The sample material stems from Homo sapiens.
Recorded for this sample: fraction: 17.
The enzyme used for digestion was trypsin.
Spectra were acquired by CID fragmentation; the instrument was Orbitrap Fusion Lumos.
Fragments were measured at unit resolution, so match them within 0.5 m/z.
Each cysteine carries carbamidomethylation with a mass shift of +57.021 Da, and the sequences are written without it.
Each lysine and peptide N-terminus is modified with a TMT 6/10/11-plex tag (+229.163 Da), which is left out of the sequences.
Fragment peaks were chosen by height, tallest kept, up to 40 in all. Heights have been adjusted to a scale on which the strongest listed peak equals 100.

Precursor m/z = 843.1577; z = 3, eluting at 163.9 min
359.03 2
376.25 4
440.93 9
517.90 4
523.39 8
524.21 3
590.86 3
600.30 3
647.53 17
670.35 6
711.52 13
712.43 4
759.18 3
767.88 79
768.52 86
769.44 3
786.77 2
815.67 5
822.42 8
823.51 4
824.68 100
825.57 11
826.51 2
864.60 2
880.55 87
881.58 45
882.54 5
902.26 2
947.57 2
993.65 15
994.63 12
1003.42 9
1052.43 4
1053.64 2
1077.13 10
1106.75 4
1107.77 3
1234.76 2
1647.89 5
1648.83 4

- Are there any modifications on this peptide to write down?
  None.

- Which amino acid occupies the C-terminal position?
  Residue: lysine (K).

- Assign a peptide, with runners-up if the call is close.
  SFSTAVTEQLQLLPLFFK (0.99)

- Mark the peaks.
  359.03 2 ?
376.25 4 y(1)
440.93 9 y(5)^2
517.90 4 ?
523.39 8 y(2)
524.21 3 y(2) isotope
590.86 3 b(9)^2
600.30 3 ?
647.53 17 b(10)^2
670.35 6 y(3)
711.52 13 b(11)^2
712.43 4 ?
759.18 3 ?
767.88 79 b(12)^2
768.52 86 ?
769.44 3 ?
786.77 2 ?
815.67 5 b(13)-H2O^2
822.42 8 b(6)
823.51 4 b(6) isotope
824.68 100 b(13)^2
825.57 11 ?
826.51 2 ?
864.60 2 ?
880.55 87 y(5)
881.58 45 y(5) isotope
882.54 5 ?
902.26 2 ?
947.57 2 ?
993.65 15 y(6)
994.63 12 y(6) isotope
1003.42 9 b(16)^2
1052.43 4 b(8)
1053.64 2 ?
1077.13 10 ?
1106.75 4 y(7)
1107.77 3 y(7) isotope
1234.76 2 y(8)
1647.89 5 b(13)
1648.83 4 b(13) isotope

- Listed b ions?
  b6, b8, b9, b10, b11, b12, b13 and b16.